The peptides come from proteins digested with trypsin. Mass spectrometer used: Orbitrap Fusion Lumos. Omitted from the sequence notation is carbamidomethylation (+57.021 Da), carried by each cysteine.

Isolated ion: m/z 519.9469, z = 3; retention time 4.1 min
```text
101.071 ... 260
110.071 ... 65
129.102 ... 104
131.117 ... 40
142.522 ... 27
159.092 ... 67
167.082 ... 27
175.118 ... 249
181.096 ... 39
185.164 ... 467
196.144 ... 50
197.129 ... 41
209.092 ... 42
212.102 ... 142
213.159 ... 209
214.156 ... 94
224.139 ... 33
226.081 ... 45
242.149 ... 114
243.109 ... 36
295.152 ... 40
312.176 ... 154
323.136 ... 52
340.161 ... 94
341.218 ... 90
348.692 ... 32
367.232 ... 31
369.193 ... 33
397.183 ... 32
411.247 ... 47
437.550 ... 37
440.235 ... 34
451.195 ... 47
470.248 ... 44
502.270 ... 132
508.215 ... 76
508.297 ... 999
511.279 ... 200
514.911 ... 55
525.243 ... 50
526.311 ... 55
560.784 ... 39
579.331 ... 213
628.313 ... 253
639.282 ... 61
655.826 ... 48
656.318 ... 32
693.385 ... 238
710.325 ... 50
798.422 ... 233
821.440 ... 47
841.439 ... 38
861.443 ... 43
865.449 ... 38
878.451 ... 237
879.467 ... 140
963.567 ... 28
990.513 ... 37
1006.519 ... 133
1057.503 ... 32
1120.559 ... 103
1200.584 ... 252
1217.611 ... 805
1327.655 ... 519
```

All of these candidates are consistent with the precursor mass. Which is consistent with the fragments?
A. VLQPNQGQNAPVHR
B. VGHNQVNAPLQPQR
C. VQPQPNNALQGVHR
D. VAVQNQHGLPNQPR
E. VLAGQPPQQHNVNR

Answer: A (VLQPNQGQNAPVHR). b and y ion matches: 15 for A, 1 for B, 3 for C, 1 for D and 5 for E.

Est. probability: 0.99
Fragment matches:
175.118	y1
312.176	y2
411.247	y3
508.297	y4
579.331	y5
693.385	y6
821.440	y7
878.451	y8
1006.519	y9
1120.559	y10
560.784	y10^2
1217.611	y11
213.159	b2
341.218	b3
865.449	b8
295.152	y2-17
861.443	y8-17
1200.584	y11-17
185.164	a2
197.129	int. PV
212.102	int. PN
214.156	int. LQ-28
242.149	int. LQ
243.109	int. NQ
340.161	int. QPN
397.183	int. PNQG
525.243	int. PNQGQ
639.282	int. PNQGQN
101.071	immonium Q
110.071	immonium H